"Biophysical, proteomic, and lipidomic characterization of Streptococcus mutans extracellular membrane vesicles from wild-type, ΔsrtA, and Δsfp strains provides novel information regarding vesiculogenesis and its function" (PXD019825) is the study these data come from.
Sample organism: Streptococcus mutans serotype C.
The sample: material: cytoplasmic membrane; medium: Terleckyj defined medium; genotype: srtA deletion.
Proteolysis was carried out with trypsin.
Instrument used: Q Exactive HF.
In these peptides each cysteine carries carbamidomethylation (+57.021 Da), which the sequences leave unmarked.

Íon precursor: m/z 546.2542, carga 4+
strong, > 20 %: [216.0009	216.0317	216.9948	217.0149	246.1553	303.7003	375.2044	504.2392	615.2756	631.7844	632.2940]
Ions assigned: 632.29 y5, 504.24 y4, 246.16 y2, 615.28 y5-NH3, 631.78 b11-H2O²⁺, 375.20 y3
ID: VSAYHYAHYTSAAGAQEEAR - 0.60; else anything else - 0.40
Observed mass: 2180.988 Da